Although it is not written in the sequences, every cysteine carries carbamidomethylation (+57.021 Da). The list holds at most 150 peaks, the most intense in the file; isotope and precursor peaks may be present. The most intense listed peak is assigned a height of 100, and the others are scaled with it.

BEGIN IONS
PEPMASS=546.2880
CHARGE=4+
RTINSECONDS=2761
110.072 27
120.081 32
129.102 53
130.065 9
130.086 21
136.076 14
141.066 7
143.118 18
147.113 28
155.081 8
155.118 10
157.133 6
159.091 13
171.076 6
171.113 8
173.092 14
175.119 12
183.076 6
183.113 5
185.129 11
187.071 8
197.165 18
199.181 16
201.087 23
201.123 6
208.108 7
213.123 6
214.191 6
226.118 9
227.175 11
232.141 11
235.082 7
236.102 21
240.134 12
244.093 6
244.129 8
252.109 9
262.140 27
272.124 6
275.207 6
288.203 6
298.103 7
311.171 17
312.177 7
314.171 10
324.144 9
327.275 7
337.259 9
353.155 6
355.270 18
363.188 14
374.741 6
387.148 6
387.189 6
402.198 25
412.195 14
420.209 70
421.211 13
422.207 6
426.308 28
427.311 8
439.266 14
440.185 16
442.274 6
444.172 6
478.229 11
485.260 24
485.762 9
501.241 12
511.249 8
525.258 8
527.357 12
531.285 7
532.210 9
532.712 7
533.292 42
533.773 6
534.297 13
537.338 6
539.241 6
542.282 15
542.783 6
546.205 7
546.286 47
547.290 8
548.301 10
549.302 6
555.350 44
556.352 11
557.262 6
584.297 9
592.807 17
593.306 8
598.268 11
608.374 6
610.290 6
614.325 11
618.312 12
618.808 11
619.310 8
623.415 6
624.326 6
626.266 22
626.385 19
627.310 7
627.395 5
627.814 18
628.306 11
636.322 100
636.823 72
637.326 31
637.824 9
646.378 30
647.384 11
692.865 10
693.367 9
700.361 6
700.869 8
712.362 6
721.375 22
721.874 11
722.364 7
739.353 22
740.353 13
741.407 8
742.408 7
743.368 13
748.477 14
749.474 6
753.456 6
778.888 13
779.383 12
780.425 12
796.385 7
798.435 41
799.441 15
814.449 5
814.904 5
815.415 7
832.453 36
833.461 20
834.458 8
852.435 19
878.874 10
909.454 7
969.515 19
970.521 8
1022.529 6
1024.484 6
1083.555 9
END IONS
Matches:
- KILAEADGLSTNHWLIGTDK, high
Mass error: -9.2 ppm
Bond coverage: 17 of 19
Protein: N-acetyl-D-glucosamine kinase (NAGK, Q9UJ70)
Protein's organism: Homo sapiens
Observed mass: 2181.123 Da
Order not shown by the fragments: K1-L3
Annotation:
Imm-H 110.07
y1-H2O 129.10
y1-NH3 130.09
int. GL-CO 143.12
y1 147.11
int. LA-CO 157.13
Imm-W 159.09
int. GL 171.11
y3-H2O(2+) 173.09
int. AE-H2O 183.08
int. LS-H2O 183.11
int. LA 185.13
int. AD 187.07
int. IL-CO 199.18
int. AE 201.09
int. LS 201.12
a2 214.19
int. IL 227.18
int. ADG 244.09
y2-H2O 244.13
int. NH 252.11
y2 262.14
int. AEA 272.12
int. LAE 314.17
int. HW 324.14
a3 327.28
b3-H2O 337.26
int. TNH 353.16
b3 355.27
y3 363.19
int. AEAD 387.15
int. IGTD 387.19
y4-H2O 402.20
y4 420.21
y4 M+1 421.21
b4 426.31
b4 M+1 427.31
int. STNH 440.19
y8(2+) 485.26
y8(2+) M+1 485.76
a5 527.36
y5 533.29
y9-NH3(2+) 533.77
y5 M+1 534.30
b5-H2O 537.34
y9(2+) 542.28
y9(2+) M+1 542.78
b5 555.35
b5 M+1 556.35
y10-NH3(2+) 584.30
y10(2+) 592.81
y10(2+) M+1 593.31
b6-H2O 608.37
b6 626.39
y11-NH3(2+) 627.81
y11(2+) 636.32
y11(2+) M+1 636.82
y11(2+) M+2 637.33
y11(2+) M+3 637.82
y6 646.38
y6 M+1 647.38
y12(2+) 692.87
y12(2+) M+1 693.37
y13(2+) 721.38
y13(2+) M+1 721.87
b7 741.41
b7 M+1 742.41
y14(2+) 778.89
y14(2+) M+1 779.38
b8-H2O 780.43
b8 798.44
b8 M+1 799.44
y7-H2O 814.45
y7 832.45
y7 M+1 833.46
y7 M+2 834.46
y8 969.52
y8 M+1 970.52
y9 1083.56

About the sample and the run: The sample was prepared from Homo sapiens. Fragmentation technique: HCD.